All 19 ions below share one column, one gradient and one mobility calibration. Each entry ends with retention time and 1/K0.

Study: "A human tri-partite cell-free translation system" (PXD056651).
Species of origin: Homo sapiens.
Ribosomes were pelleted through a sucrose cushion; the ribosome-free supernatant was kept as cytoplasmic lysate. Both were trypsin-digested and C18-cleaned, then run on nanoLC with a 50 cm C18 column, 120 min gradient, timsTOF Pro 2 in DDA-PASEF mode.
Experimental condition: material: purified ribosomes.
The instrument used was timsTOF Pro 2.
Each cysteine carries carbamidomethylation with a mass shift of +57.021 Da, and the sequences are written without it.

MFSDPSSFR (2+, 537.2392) RT 49.7 min; 1/K0 = 0.851
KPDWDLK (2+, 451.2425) RT 28.7 min; 1/K0 = 0.805
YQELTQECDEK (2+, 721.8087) RT 22.1 min; 1/K0 = 0.970
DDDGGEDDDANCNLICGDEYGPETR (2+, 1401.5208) RT 60.5 min; 1/K0 = 1.283
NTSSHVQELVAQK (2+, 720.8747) RT 25.4 min; 1/K0 = 1.011
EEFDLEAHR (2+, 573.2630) RT 34.9 min; 1/K0 = 0.899
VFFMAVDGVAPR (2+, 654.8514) RT 84.1 min; 1/K0 = 0.987
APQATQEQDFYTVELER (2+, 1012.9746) RT 67.6 min; 1/K0 = 1.158
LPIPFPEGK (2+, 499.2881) RT 74.3 min; 1/K0 = 0.788
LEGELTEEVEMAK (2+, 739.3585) RT 60.0 min; 1/K0 = 1.002
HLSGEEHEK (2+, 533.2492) RT 3.5 min; 1/K0 = 0.820
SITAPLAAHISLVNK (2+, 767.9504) RT 70.1 min; 1/K0 = 1.089
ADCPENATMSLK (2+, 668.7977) RT 36.1 min; 1/K0 = 0.953
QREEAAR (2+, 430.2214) RT 0.6 min; 1/K0 = 0.773
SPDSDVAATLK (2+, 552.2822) RT 35.8 min; 1/K0 = 0.856
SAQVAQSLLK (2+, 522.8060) RT 43.6 min; 1/K0 = 0.863
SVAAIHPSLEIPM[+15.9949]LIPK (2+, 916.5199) RT 89.8 min; 1/K0 = 1.165
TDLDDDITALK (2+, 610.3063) RT 62.5 min; 1/K0 = 0.894
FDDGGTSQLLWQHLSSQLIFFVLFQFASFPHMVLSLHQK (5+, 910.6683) RT 106.8 min; 1/K0 = 1.013